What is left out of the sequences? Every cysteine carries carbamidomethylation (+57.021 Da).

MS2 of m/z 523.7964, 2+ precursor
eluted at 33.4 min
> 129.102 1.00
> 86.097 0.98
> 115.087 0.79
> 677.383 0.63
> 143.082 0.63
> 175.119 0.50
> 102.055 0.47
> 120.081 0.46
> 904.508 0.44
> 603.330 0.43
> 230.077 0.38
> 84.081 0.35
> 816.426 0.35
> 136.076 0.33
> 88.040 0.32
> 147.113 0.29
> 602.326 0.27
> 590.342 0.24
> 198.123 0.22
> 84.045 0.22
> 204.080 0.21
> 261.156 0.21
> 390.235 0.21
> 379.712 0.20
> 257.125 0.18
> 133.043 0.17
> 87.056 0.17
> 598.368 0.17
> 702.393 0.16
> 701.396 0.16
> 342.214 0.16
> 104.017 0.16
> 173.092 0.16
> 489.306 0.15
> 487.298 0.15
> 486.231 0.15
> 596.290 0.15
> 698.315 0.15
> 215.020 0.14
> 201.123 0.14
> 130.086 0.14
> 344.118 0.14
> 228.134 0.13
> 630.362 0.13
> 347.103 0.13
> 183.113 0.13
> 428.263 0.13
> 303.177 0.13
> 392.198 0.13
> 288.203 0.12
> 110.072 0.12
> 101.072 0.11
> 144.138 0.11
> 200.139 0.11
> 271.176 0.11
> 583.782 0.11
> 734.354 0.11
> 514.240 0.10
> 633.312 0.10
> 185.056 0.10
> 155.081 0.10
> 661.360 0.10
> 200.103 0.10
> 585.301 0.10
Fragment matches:
147.113  y1 +K
390.235  y4 +GSV
489.306  y5 +V
677.383  y7 +ST
904.508  y10 +GGL
143.082  b2 +AA
200.103  b3 +G
257.125  b4 +G
129.102  y1-H2O
130.086  y1-NH3
115.087  a2
228.134  internal GGL
84.081  Imm-K-NH3
86.097  Imm-L/I
Peptide call: AAGGLSTVGSVK
Certainty: confident
PTMs: none; Formula: C44H79N13O16; Monoisotopic mass: 1045.5768 Da; Precursor error: +1.4 ppm; Organism: Ectocarpus siliculosus; Residues the ladder does not order: S6-T7, G9-V11

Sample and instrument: organism=Ectocarpus siliculosus. The sample: strain: Ec32; material: histones from isolated nuclei; extract: acid-extracted histones, SDS-PAGE gel band, protease digest. Proteins were subjected to digestion with trypsin. The spectra come from Q Exactive HF-X, and fragmentation was by HCD.